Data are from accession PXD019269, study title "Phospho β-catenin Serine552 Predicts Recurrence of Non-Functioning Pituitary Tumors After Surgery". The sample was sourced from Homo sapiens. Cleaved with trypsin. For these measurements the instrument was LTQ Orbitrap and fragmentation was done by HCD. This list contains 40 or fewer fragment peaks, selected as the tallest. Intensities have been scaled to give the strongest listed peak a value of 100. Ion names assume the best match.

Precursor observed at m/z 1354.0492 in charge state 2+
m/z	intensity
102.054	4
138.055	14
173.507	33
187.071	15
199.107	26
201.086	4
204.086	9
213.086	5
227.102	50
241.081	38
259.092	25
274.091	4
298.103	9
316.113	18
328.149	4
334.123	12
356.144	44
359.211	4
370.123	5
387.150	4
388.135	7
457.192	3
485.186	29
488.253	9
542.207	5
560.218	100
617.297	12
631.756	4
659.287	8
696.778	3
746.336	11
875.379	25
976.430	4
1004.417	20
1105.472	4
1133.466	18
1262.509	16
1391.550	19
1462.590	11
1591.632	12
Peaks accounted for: y3 +EEG at 334.123; y5 +PE at 560.218; y6 +V at 659.287; b1 +(tmt)-E at 359.211; b2 +E at 488.253; b3 +E at 617.297; b4 +E at 746.336; b5 +E at 875.379; b6 +E at 1004.417; b7 +E at 1133.466; b8 +E at 1262.509; b9 +E at 1391.550; b10 +A at 1462.590; b11 +E at 1591.632; y2-H2O at 187.071; y3-H2O at 316.113; y5-H2O at 542.207; a6 at 976.430; a7 at 1105.472; internal-PE-CO at 199.107; internal-EA at 201.086; internal-PE at 227.102; internal-EE-H2O at 241.081; internal-EE at 259.092; internal-PEE at 356.144; internal-EEE-H2O at 370.123; internal-EAGE at 387.150; internal-EEE at 388.135; internal-PEEE at 485.186; Imm-E at 102.054
Peptide: (tmt)-EEEEEEEEEAEAGEEAVPEEEG
Match confidence: secure, 99%
PTMs: a TMT 6/10/11-plex tag on the N-terminus | Molecular formula: C106[13C]4H164N23[15N]O55 | Theoretical neutral mass: 2706.0878 Da | Mass error: -1.5 ppm | Explained intensity: 86% | Bond coverage: 14 of 21 | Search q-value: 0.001 | Protein: Chromogranin-A (CHGA, P10645) | Residues: 228-249 | Organism: Homo sapiens | Measured neutral mass: 2706.084 Da | Stretches of unproven order: A12-A16, P18-E19, E20-G22